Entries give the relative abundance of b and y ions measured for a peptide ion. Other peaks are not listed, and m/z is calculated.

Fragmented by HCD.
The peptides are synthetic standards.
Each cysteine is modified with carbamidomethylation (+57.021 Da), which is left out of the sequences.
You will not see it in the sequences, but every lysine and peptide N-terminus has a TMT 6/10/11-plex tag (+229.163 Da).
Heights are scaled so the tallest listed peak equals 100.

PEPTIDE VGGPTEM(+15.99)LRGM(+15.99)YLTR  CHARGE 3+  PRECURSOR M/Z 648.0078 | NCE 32
175.119|100 y1
329.239|38 b1
443.282|38 b3
552.314|25 y4
586.799|12 y9^2
622.337|25 b10^2
641.382|25 b5
695.855|12 b11^2
756.371|25 y6
770.425|88 b6
777.386|25 b12^2
807.392|25 y14^2
833.928|25 b13^2
884.452|25 b14^2

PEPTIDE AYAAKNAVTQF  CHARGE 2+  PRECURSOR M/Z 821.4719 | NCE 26
294.145|4 y2
301.207|10 b1
395.193|9 y3
464.271|9 b2
482.305|6 b5^2
535.308|12 b3
539.326|9 b6^2
574.845|29 b7^2
624.379|100 b8^2
674.903|55 b9^2
738.932|100 b10^2
963.603|7 b5
1036.599|7 y7
1107.636|11 y8
1148.683|5 b7
1178.673|13 y9
1247.751|16 b8
1341.736|21 y10
1348.799|10 b9

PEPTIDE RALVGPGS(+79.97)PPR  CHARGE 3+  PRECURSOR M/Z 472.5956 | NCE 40
175.119|93 y1
193.639|22 b1^2
229.158|22 b2^2
272.172|27 y2
285.700|25 b3^2
335.234|11 b4^2
345.652|4 y6^2
363.745|50 b5^2
369.224|100 y3
386.271|9 b1
412.271|31 b6^2
440.782|20 b7^2
570.393|10 b3
572.807|5 b9^2
726.482|22 b5

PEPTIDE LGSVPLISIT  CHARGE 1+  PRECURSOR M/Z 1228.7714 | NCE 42
343.254|17 b1
400.276|31 b2
487.308|100 b3
586.376|35 b4
683.429|5 b5
796.513|7 b6
909.597|1 b7

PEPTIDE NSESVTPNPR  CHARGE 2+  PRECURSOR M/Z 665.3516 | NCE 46
175.119|38 y1
272.172|52 y2
344.213|34 b1
431.245|21 b2
483.267|33 y4
560.288|51 b3
647.320|100 b4
746.388|27 b5
770.416|18 y7
847.436|12 b6

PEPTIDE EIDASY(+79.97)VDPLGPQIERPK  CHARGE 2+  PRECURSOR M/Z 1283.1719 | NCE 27
359.213|8 b1
376.276|11 y1
472.297|9 b2
473.328|14 y2
587.324|39 b3
629.430|12 y3
658.361|7 b4
745.393|4 b5
758.472|4 y4
988.423|4 b6
990.014|5 y15^2
1047.527|4 y16^2
1087.491|8 b7
1096.668|7 y7
1153.689|16 y8
1202.518|100 b8
1363.826|96 y10
1412.655|10 b10
1469.676|4 b11
1478.853|5 y11
1979.020|6 y15

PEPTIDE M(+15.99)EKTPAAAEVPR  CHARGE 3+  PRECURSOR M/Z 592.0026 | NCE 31
175.119|17 y1
272.172|15 y2
371.240|60 y3
377.206|5 b1
405.727|6 y8^2
432.257|7 b3^2
482.781|35 b4^2
500.283|2 y4
506.248|5 b2
566.825|12 b6^2
602.344|14 b7^2
634.880|21 y10^2
637.863|12 b8^2
642.357|12 y6
699.401|23 y11^2
702.384|81 b9^2
713.394|5 y7
751.918|38 b10^2
800.444|7 b11^2
810.447|100 y8
911.495|7 y9
964.554|2 b4

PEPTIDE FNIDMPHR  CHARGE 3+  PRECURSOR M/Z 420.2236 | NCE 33
156.593|2 y2^2
175.119|35 y1
205.119|19 y3^2
270.639|2 y4^2
312.178|20 y2
377.239|28 b1
409.231|85 y3
491.282|100 b2
540.271|33 y4
604.366|22 b3
655.298|21 y5
719.393|68 b4
850.433|3 b5

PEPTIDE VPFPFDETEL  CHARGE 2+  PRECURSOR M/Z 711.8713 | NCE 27
132.102|3 y1
261.145|6 y2
329.239|28 b1
362.192|8 y3
426.291|1 b2
573.360|100 b3
817.481|43 b5
850.383|10 y7
932.508|24 b6
1061.551|27 b7
1094.504|4 y9
1162.598|18 b8
1291.641|4 b9

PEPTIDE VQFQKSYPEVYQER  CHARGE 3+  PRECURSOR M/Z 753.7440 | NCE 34
175.119|100 y1
304.162|9 y2
329.239|68 b1
432.220|9 y3
457.297|40 b2
460.727|5 y7^2
545.345|38 b5^2
588.861|46 b6^2
595.283|12 y4
604.366|14 b3
670.392|74 b7^2
694.352|32 y5
718.919|1 b8^2
732.424|21 b4
764.404|11 y10^2
783.440|53 b9^2
823.394|5 y6
828.433|7 y11^2
832.974|24 b10^2
901.967|10 y12^2
914.506|9 b11^2
920.447|50 y7
965.997|16 y13^2
978.535|4 b12^2
1043.057|14 b13^2
1083.510|9 y8
1170.543|10 y9